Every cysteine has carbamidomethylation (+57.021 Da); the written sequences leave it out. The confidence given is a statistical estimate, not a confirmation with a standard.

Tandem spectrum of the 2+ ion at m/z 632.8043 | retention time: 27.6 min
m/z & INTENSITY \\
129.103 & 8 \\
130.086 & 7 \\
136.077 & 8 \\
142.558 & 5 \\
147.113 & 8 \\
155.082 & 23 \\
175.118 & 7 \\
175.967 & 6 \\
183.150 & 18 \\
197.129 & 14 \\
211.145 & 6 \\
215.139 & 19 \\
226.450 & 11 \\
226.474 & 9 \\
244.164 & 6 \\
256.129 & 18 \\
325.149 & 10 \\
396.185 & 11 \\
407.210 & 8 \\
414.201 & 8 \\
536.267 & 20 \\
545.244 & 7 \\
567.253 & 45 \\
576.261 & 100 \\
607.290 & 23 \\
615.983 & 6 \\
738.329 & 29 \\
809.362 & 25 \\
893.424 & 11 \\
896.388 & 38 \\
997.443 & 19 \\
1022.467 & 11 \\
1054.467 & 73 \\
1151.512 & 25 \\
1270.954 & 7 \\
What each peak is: 155.082 = internal-PG, 175.118 = y1, 183.150 = a2, 211.145 = b2, 256.129 = internal-PGT, 396.185 = y7-H2O²⁺, 407.210 = y3, 567.253 = y11-H2O²⁺, 576.261 = y11²⁺, 607.290 = y5, 738.329 = y6, 809.362 = y7, 896.388 = y8, 997.443 = y9, 1054.467 = y10, 1151.512 = y11
Leading candidate: IPGTSAMAETMR
Match probability: 99%
Modifications: none
Precursor error: -0.9 ppm
Bonds covered: 9 of 11
Measured neutral mass: 1263.594 Da
Order not shown by the fragments: A8-E9, T10-M11

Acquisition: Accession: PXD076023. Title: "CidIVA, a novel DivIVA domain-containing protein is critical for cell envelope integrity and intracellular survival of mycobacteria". Sample conditions: organism: Mycobacterium smegmatis; material: cell lysate immunoprecipitate; treatment: anti-FLAG pull-down; time: 12 h growth. Digestion of the proteins employed trypsin. Note that the data were acquired on orbitrap with HCD fragmentation.